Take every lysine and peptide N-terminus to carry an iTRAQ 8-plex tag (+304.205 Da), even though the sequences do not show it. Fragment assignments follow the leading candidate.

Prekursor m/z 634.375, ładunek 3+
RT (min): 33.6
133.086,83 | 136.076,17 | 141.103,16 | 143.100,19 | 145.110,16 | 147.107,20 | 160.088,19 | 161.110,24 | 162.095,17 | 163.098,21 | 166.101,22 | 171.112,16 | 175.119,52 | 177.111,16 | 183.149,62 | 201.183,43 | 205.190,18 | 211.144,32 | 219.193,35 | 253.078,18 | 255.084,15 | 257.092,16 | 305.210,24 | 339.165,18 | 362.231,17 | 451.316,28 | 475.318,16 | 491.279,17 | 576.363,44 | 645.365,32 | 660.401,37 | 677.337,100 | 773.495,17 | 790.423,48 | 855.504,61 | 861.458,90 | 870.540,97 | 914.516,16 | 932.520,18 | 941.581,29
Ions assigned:
| m/z | ion |
|---|---|
| 175.119 | y1 |
| 660.401 | y6 |
| 773.495 | y7 |
| 870.540 | y8 |
| 941.581 | y9 |
| 362.231 | b1 |
| 491.279 | b2 |
| 677.337 | b4 |
| 790.423 | b5 |
| 861.458 | b6 |
| 305.210 | intact tag |
Suggested sequence: GEADLAVAPLTLTAVR
Reliability: fairly high
Chemical formula: C77[13C]7H145N22[15N]O26 | Theoretical neutral mass: 1900.0936 Da | Bond coverage: 10 of 15 | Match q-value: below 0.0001 | Order not fixed by the main ion series: A3-D4, T11-V15

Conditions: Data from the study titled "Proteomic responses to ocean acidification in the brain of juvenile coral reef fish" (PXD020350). Material from Acanthochromis polyacanthus was analysed. Whole brain proteins from AllPrep flow-through, acetone precipitated, urea lysis, trypsin digestion, Sep-Pak desalting, iTRAQ 8-plex labelling of pooled samples, SCX fractionation into 15 fractions, nanoLC-MS/MS on Q Exactive HF, positive mode, top-10 HCD, three technical replicates. The sample: material: whole brain; time: juvenile, 5 weeks old; extract: protein, tryptic peptides, SCX fractionated; mixed channels: control and elevated CO2 (short-term, long-term, inter-generational) for sensitive and tolerant parental phenotypes. The digesting enzyme was trypsin. Mass spectrometer used: Q Exactive HF.